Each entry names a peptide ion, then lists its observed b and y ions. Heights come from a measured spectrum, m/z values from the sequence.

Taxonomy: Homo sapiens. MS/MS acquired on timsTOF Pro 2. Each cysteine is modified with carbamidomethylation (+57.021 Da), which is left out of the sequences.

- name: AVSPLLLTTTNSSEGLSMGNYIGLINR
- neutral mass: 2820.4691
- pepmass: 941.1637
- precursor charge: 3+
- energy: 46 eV
mz,RA,Ion
402.246,9999,y3
1471.764,7558,b15
581.366,7236,b6
619.322,7153,y11^2
355.198,6830,b4
704.374,6830,y13^2
675.864,6664,y12^2
795.497,6586,b8
685.436,6503,y6
1121.063,6503,y21^2
572.352,5771,y5
962.542,5693,y8
1019.563,5693,y9
258.145,5283,b3
468.282,4472,b5
694.450,4389,b7
1407.741,4389,y13
812.412,4145,y15^2
848.499,4065,y7
1237.636,3659,y11
912.949,3496,y17^2
1150.604,1950,y10

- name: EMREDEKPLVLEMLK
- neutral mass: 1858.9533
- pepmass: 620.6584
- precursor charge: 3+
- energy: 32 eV
mz,RA,Ion
918.399,9999,b7
732.432,6655,y6
790.304,5849,b6
661.261,5419,b5
735.369,3715,b12^2
471.788,3684,y8^2
633.364,3684,y5
600.357,3405,y10^2
800.889,3405,b13^2
391.237,3220,y3
942.569,2942,y8
417.191,2817,b3
546.234,2663,b4
857.431,2663,b14^2
564.771,2632,b9^2
535.836,2539,y9^2
657.870,2322,y11^2
508.229,2167,b8^2
722.392,2074,y12^2
260.197,2043,y2
845.516,2013,y7
614.306,1795,b10^2
520.280,1022,y4

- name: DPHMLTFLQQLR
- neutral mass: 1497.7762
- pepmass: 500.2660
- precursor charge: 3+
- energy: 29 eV
mz,RA,Ion
657.404,9999,y5
544.320,8232,y4
594.270,7743,b5
842.387,7197,b7
643.856,6708,y10^2
481.186,6401,b4
695.318,6220,b6
416.262,5244,y3
905.520,4572,y7
288.203,4328,y2
804.473,3293,y6
350.146,3110,b3
955.471,3049,b8

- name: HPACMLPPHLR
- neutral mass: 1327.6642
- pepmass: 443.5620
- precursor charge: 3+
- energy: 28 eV
mz,RA,Ion
235.119,9999,b2
466.187,7216,b4
732.452,5512,y6
522.315,5395,y4
597.227,5395,b5
425.262,3977,y3
619.367,3750,y5

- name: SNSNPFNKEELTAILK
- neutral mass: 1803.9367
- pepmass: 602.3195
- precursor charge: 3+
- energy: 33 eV
mz,RA,Ion
658.450,9999,y6
653.374,8036,y11^2
758.922,6796,y13^2
802.438,6406,y14^2
1147.501,5947,b10
579.840,5688,y10^2
701.901,5488,y12^2
1044.630,4707,y9
787.492,4248,y7
545.366,3986,y5

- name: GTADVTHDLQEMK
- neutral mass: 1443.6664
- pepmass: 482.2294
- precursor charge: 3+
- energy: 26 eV
mz,RA,Ion
643.806,9999,y11^2
550.774,4597,y9^2
900.424,4130,y7
608.287,3713,y10^2
501.240,3039,y8^2
450.716,2494,y7^2
278.153,2156,y2
407.196,2130,y3
1001.472,1870,y8
763.365,1662,y6
648.339,234,y5
1286.604,234,y11

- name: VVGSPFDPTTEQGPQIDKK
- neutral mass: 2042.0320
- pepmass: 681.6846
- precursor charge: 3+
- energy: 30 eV
mz,RA,Ion
922.955,9999,y17^2
275.208,3459,y2
671.354,3435,y12^2
1042.553,3205,y9
802.402,2571,y14^2
972.489,2417,y18^2
850.928,2264,y15^2
728.430,1832,y6
894.444,1806,y16^2
728.868,1755,y13^2
1143.600,1755,y10
702.346,1680,b7
1244.648,1628,y11
785.452,1527,y7
390.235,1501,y3
1341.701,1069,y12
900.446,611,b9

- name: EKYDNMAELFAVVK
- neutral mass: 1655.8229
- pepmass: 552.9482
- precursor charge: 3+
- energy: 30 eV
mz,RA,Ion
676.439,9999,y6
805.482,7880,y7
876.519,7778,y8
852.356,7577,b7
650.278,6567,b5
563.355,6362,y5
981.398,3232,b8
536.235,2929,b4

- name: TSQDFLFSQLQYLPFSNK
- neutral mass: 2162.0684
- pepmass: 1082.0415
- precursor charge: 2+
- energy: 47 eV
mz,RA,Ion
1471.758,9999,y12
996.515,8285,y8
1054.484,6357,b9
839.393,6000,b7
868.456,5927,y7
495.256,5571,y4
317.146,5288,b3
705.393,5000,y6
579.241,4785,b5
1295.627,4785,b11
926.425,4499,b8
592.309,4284,y5
1324.690,4284,y11
1458.690,4213,b12
1109.599,3642,y9
348.188,3501,y3
1571.774,3142,b13
1237.658,2929,y10
1167.568,1571,b10
692.325,1285,b6

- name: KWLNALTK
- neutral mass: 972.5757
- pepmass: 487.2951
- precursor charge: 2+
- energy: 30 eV
mz,RA,Ion
613.346,9999,b5
432.282,9091,y4
845.488,8686,y7
726.430,8485,b6
827.477,7270,b7
546.325,6967,y5
659.409,5351,y6
361.245,3940,y3